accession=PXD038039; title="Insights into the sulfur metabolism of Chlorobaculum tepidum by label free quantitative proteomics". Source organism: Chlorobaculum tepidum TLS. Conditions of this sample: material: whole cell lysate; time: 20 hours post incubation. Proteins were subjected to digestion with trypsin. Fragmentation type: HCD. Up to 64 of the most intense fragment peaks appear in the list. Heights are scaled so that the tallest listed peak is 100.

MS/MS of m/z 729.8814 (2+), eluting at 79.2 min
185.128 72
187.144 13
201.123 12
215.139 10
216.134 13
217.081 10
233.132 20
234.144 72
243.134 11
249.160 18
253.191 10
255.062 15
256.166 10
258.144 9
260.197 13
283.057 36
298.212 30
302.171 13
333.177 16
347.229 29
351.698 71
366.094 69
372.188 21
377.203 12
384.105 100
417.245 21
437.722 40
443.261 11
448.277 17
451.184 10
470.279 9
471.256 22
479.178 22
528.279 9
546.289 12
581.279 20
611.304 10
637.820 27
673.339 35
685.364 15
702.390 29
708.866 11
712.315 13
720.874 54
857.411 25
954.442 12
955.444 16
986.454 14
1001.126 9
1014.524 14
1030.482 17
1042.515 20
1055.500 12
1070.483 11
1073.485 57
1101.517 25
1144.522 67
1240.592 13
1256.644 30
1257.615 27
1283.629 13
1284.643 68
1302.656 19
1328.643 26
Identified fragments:
185.128 → b2
215.139 → int EI-CO
217.081 → int SE
243.134 → int EI
256.166 → int AIA
298.212 → b3
417.245 → y3
437.722 → y7++
528.279 → y4-H2O
546.289 → y4
581.279 → y10++
637.820 → y11++
673.339 → y12++
685.364 → y5-NH3
702.390 → y5
720.874 → parent-H2O++
857.411 → y7-NH3
986.454 → y8-NH3
1014.524 → a10
1042.515 → b10
1073.485 → y9-NH3
1144.522 → y10-NH3
1256.644 → a12
1257.615 → y11-NH3
1284.643 → b12
1328.643 → y12-NH3
Ranking:
1. IAIASEGDREIER [99%]
Modified residues: none
Chemical formula: C60H103N19O23
Calculated monoisotopic mass: 1457.7474 Da
Error: +0.6 ppm
Bond coverage: 8 of 12
Source protein: Glutamine--fructose-6-phosphate aminotransferase [isomerizing] (glmS, Q8KG38)
Residues: 550-562
Precursor neutral mass: 1457.748 Da
Specificity: one end was not made by the enzyme
Order not shown by the fragments: A4-E6, G7-D8, I11-E12